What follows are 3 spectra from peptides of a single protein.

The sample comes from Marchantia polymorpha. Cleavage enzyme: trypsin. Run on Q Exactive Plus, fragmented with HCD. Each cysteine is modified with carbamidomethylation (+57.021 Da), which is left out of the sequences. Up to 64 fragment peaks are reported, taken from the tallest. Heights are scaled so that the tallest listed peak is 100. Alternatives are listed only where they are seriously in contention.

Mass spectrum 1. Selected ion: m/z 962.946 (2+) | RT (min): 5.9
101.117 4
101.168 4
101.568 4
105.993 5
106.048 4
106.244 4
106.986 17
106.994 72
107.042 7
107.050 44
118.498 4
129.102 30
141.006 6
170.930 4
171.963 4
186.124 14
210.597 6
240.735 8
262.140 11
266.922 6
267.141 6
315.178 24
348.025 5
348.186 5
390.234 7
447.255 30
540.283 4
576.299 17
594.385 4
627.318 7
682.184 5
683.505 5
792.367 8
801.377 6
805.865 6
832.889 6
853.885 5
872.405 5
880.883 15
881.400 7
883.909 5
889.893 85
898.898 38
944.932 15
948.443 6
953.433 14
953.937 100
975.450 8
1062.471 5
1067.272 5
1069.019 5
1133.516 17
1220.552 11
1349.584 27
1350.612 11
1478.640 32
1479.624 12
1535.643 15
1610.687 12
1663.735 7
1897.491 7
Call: ASRPSQSSSSSASEEGKDK (near certain, 99%)
Peaks accounted for: 262.140 -> y2 +DK, 390.234 -> y3 +K, 447.255 -> y4 +G, 576.299 -> y5 +E, 792.367 -> y7 +SE, 1610.687 -> y16, 805.865 -> y16(2+), 883.909 -> y17(2+) +R, 315.178 -> b3 +ASR, 627.318 -> b6 +PSQ, 801.377 -> b8 +SS, 975.450 -> b10 +SS, 1062.471 -> b11 +S, 1133.516 -> b12 +A, 1220.552 -> b13 +S, 1349.584 -> b14 +E, 1478.640 -> b15 +E, 1535.643 -> b16 +G, 1663.735 -> b17 +K, 889.893 -> b18(2+) +D, 129.102 -> y1-18, 880.883 -> b18-18(2+), 953.937 -> prec-18(2+), 186.124 -> internal-GK

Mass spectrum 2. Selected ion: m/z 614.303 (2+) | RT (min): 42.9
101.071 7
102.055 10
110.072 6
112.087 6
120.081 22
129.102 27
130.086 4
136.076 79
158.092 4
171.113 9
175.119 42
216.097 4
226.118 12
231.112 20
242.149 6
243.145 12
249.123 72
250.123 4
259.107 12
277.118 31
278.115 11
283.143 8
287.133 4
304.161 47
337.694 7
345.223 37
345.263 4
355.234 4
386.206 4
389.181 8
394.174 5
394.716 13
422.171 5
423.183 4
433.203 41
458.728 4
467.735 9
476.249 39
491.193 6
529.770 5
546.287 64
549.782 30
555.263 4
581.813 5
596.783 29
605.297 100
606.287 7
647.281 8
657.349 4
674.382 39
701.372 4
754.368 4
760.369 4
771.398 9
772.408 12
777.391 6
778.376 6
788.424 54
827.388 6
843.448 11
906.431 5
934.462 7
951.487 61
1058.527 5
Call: EFYNKLEER (near certain, 99%)
Peaks accounted for: 175.119 -> y1 +R, 304.161 -> y2 +E, 433.203 -> y3 +E, 546.287 -> y4 +L, 674.382 -> y5 +K, 337.694 -> y5(2+), 788.424 -> y6 +N, 394.716 -> y6(2+), 951.487 -> y7 +Y, 476.249 -> y7(2+), 549.782 -> y8(2+) +F, 277.118 -> b2 +EF, 158.092 -> y1-17, 287.133 -> y2-17, 657.349 -> y5-17, 771.398 -> y6-17, 386.206 -> y6-17(2+), 934.462 -> y7-17, 467.735 -> y7-17(2+), 259.107 -> b2-18, 422.171 -> b3-18, 777.391 -> b6-18, 778.376 -> b6-17, 906.431 -> b7-18, 102.055 -> a1, 249.123 -> a2, 605.297 -> prec-18(2+), 243.145 -> internal-NK, 278.115 -> internal-YN, 112.087 -> imm. R-17, 120.081 -> imm. F, 136.076 -> imm. Y

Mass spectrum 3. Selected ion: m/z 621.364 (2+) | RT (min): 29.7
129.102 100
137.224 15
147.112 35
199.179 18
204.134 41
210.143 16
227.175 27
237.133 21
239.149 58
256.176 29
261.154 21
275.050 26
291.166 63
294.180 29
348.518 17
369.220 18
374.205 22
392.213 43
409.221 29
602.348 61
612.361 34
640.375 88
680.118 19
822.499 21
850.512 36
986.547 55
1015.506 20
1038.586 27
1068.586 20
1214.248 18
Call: VRPSTVPITSGK (near certain, 99%)
Peaks accounted for: 147.112 -> y1 +K, 204.134 -> y2 +G, 291.166 -> y3 +S, 392.213 -> y4 +T, 602.348 -> y6 +PI, 986.547 -> y10, 256.176 -> b2 +VR, 640.375 -> b6, 369.220 -> b7(2+) +P, 850.512 -> b8 +I, 1038.586 -> b10 +TS, 129.102 -> y1-18, 374.205 -> y4-18, 239.149 -> b2-17, 612.361 -> prec-18(2+)

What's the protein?
TPX2 C-terminal domain-containing protein (AXG93_517s1340, A0A176VI50).

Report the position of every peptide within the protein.
VRPSTVPITSGK (179-190), EFYNKLEER (348-356), ASRPSQSSSSSASEEGKDK (571-589).

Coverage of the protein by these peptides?
40 of its 636 residues (6%).